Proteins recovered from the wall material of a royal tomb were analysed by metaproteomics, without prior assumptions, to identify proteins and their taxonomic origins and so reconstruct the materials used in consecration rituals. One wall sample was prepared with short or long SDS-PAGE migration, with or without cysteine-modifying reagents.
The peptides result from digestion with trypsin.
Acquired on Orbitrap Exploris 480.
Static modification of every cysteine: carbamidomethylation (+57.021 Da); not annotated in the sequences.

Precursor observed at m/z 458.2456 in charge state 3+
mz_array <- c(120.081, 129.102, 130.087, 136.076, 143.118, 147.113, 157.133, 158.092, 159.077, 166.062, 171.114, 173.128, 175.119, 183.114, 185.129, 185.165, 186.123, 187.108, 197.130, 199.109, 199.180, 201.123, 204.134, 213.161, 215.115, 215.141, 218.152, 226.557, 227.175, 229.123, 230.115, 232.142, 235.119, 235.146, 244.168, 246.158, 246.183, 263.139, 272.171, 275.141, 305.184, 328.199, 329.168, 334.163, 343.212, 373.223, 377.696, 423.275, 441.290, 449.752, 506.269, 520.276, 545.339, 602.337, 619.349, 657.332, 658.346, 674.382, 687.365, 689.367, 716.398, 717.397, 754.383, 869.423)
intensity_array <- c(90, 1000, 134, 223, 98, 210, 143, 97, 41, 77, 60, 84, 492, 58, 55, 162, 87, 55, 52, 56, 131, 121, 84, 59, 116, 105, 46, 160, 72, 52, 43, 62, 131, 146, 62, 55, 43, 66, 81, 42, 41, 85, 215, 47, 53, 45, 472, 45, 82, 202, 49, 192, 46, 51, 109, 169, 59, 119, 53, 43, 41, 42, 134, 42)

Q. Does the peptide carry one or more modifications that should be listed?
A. Nope.

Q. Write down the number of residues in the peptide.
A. Its length is 12 residues.

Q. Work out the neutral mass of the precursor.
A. That works out to 1371.715 Da: (m/z − 1.00728) × 3.

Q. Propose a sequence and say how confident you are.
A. KYVIDPHNTTGK 0.99

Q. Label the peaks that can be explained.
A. 129.102 is y1-H2O; 130.087 is y1-NH3; 136.076 is imm Y; 147.113 is y1; 186.123 is y2-H2O; 187.108 is y2-NH3; 204.134 is y2; 275.141 is b2-NH3; 305.184 is y3; 329.168 is y6(2+); 373.223 is b3-H2O; 377.696 is y7(2+); 520.276 is y5; 619.349 is b5; 657.332 is y6; 716.398 is b6; 754.383 is y7

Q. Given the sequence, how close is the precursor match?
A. Calculated m/z: 458.2455; error: +0.2 ppm.